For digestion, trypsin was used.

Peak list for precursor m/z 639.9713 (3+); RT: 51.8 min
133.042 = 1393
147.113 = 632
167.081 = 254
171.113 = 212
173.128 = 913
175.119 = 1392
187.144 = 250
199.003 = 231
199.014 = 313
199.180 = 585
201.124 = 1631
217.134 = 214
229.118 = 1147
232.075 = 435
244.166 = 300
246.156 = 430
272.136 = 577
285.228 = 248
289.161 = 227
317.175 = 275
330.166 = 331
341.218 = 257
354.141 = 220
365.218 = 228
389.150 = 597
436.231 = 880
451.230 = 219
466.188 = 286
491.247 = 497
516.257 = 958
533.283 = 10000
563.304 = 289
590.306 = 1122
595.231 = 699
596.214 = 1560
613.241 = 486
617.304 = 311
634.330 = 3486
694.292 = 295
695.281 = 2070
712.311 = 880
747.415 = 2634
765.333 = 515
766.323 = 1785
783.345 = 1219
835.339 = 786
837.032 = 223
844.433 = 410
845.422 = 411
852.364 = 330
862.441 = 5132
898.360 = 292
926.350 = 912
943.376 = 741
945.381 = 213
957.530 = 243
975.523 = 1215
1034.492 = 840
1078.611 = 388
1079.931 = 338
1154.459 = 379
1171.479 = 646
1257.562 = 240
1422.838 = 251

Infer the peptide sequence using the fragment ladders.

In neutral form, the 3+ precursor at m/z 639.9713 has a mass of 1916.892 Da.

y series from the C-terminal end, starting value H2O + H+ (19.018):
y1 175.119: +156.101 = R
y2 289.161: +114.042 = N
y3 436.231: +147.070 = F
y4 533.283: +97.052 = P
y5 634.330: +101.047 = T
y6 747.415: +113.085 = L/I
y7 862.441: +115.026 = D
y8 975.523: +113.082 = L/I
Taking the last y ion from MH+ leaves 942.38 = a stretch that the mass alone does not identify

The b ions, taken from the N-terminus, build up from a proton (1.007):
b 613.241: +612.234 = a stretch that the mass alone does not identify
b 712.311: +99.070 = V
b 783.345: +71.034 = A
b 943.376: +160.031 = C(+57.02)
b 1171.479: +228.103 = a gap, perhaps D + L/I, or E + V, or M + P, or N + N

Result: {612.234}VAC(cam)LDLTPFNR, incomplete where a mass is shown. L stands for leucine or isoleucine, which have the same mass.

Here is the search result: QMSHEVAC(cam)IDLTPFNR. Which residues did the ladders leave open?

- QMSHE: calculated 612.233, observed 612.234
Total: 1916.887 Da calculated, 1916.892 Da from the precursor.

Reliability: 0.99
Ion assignments: 175.119 [y1 +R]; 289.161 [y2 +N]; 436.231 [y3 +F]; 533.283 [y4 +P]; 634.330 [y5 +T]; 747.415 [y6 +L]; 862.441 [y7 +D]; 975.523 [y8 +I]; 613.241 [b5]; 712.311 [b6 +V]; 783.345 [b7 +A]; 943.376 [b8 +C(cam)]; 1171.479 [b10 +ID]; 272.136 [y2-NH3]; 516.257 [y4-NH3]; 617.304 [y5-NH3]; 844.433 [y7-H2O]; 845.422 [y7-NH3]; 466.188 [b4-H2O]; 595.231 [b5-H2O]; 596.214 [b5-NH3]; 694.292 [b6-H2O]; 695.281 [b6-NH3]; 765.333 [b7-H2O]; 766.323 [b7-NH3]; 926.350 [b8-NH3]; 1154.459 [b10-NH3]; 171.113 [internal VA]; 201.124 [internal EV-CO]; 229.118 [internal EV]; 232.075 [internal AC(cam)]; 330.166 [internal DLT]; 354.141 [internal SHE]; 389.150 [internal C(cam)ID]; 133.042 [immonium C(cam)]